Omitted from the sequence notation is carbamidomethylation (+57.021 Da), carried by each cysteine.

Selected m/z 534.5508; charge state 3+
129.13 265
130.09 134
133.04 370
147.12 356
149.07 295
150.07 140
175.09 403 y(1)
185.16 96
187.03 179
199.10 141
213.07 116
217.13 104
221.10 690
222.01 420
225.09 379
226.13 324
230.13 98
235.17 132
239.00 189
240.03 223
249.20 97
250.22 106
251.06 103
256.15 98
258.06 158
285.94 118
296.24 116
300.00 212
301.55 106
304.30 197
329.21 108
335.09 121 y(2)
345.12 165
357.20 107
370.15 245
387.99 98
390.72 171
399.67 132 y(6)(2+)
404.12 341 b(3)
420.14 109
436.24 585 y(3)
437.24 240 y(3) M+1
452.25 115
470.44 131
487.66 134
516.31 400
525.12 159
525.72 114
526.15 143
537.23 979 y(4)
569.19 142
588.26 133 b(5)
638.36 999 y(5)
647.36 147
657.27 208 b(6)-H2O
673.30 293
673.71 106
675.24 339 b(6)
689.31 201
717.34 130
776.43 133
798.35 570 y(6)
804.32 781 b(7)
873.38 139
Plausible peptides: {"SCRPSSECTTTCR": "high"}
Chemical formula: C58H100N22O25S3
Theoretical neutral mass: 1600.6392 Da
Precursor error: -5.4 ppm
Bond coverage: 9 of 12
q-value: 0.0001
Protein's organism: Prymnesium parvum
Measured neutral mass: 1600.631 Da

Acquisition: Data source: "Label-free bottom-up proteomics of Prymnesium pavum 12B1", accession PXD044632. The sample under study is from Prymnesium parvum. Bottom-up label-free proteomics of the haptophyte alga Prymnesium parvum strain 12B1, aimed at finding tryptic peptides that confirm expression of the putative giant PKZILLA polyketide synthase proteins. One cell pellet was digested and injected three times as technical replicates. Recorded for this sample: strain: 12B1; material: lyophilized cell pellet; extract: tryptic peptides (urea/SDS lysate). Protease for the digest: trypsin. The measurements used Orbitrap Fusion as the mass spectrometer and HCD for fragmentation. Low-resolution MS/MS; allow 0.5 m/z on fragment masses.